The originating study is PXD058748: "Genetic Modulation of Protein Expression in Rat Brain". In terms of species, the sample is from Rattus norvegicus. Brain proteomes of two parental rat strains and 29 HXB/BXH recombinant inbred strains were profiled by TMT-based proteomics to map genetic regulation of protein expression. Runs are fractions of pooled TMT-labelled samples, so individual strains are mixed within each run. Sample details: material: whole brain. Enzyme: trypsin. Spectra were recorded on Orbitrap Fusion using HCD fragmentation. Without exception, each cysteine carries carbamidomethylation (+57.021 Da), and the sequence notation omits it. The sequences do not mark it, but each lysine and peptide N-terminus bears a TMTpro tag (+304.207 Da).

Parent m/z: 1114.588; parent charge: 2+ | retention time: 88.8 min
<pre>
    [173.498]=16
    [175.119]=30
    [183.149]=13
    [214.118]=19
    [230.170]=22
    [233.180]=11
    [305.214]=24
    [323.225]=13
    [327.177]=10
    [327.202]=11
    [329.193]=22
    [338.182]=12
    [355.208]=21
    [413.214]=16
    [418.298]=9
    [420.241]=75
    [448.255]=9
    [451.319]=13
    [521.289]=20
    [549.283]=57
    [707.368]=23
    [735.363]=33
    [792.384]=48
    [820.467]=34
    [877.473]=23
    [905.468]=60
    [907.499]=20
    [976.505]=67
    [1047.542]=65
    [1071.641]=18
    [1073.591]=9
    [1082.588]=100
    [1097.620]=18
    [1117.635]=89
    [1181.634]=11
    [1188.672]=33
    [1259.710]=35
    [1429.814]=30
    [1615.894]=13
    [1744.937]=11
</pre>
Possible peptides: {"DEWGLAAPISPGPLTPM(+15.99)R": "strong, 90%"}
Calculated mass: 2227.1632 Da
Explained intensity: 79%
Cleavages seen: 8 of 17
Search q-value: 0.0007
Protein: Microtubule-associated protein 2 (Map2, P15146)
Taxon: Rattus norvegicus
Precursor neutral mass: 2227.161 Da
Order taken from the database: P8-M17
Ions assigned:
<pre>
    [173.498]=16 [?]
    [175.119]=30 [y1]
    [183.149]=13 [?]
    [214.118]=19 [?]
    [230.170]=22 [?]
    [233.180]=11 [?]
    [305.214]=24 [whole tag]
    [323.225]=13 [?]
    [327.177]=10 [?]
    [327.202]=11 [?]
    [329.193]=22 [?]
    [338.182]=12 [?]
    [355.208]=21 [y3-CH4SO]
    [413.214]=16 [?]
    [418.298]=9 [?]
    [420.241]=75 [b1]
    [448.255]=9 [?]
    [451.319]=13 [?]
    [521.289]=20 [a2]
    [549.283]=57 [b2]
    [707.368]=23 [a3]
    [735.363]=33 [b3]
    [792.384]=48 [b4]
    [820.467]=34 [y8-CH4SO]
    [877.473]=23 [a5]
    [905.468]=60 [b5]
    [907.499]=20 [y9-CH4SO]
    [976.505]=67 [b6]
    [1047.542]=65 [b7]
    [1071.641]=18 [?]
    [1073.591]=9 [?]
    [1082.588]=100 [parent-CH4SO^2+]
    [1097.620]=18 [?]
    [1117.635]=89 [y11-CH4SO]
    [1181.634]=11 [y11]
    [1188.672]=33 [y12-CH4SO]
    [1259.710]=35 [y13-CH4SO]
    [1429.814]=30 [y15-CH4SO]
    [1615.894]=13 [y16-CH4SO]
    [1744.937]=11 [y17-CH4SO]
</pre>